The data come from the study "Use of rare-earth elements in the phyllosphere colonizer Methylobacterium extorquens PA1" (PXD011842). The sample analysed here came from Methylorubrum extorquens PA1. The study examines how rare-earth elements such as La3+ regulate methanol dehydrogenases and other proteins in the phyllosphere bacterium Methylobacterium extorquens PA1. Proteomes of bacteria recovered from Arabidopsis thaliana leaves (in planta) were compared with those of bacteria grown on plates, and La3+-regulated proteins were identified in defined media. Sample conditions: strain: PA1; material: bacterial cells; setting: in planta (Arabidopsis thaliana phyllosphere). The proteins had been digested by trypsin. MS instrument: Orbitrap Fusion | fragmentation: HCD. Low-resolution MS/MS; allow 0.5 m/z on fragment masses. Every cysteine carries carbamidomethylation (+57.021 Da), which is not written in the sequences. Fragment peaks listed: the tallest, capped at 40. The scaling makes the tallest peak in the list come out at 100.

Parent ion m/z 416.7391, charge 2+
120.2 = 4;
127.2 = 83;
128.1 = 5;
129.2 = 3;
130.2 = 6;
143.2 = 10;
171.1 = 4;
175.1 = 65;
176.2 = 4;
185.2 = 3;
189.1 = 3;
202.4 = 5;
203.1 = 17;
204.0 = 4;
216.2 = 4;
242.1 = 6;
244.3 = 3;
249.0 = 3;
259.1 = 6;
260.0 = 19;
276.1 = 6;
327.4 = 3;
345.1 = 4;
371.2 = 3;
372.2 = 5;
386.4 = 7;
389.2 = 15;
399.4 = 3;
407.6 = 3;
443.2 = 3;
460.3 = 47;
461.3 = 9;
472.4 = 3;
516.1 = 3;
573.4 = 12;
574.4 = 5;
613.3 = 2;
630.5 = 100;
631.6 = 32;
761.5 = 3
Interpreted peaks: 175.1 y(1), 185.2 b(2)-H2O, 203.1 b(2), 242.1 b(3)-H2O, 259.1 y(2)-NH3, 260.0 b(3), 276.1 y(2), 371.2 y(3)-H2O, 389.2 y(3), 443.2 y(4)-NH3, 460.3 y(4), 461.3 y(4) 13C, 573.4 y(5), 574.4 y(5) 13C, 613.3 y(6)-NH3, 630.5 y(6), 631.6 y(6) 13C, 761.5 y(7)
Likeliest peptide: AMGLALTR (very strong, 99%)
Modifications: none; Elemental formula: C35H65N11O10S; Error: -0.0 ppm; Matched intensity: 67%; Bonds covered: 7 of 7; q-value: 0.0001; Measured neutral mass: 831.464 Da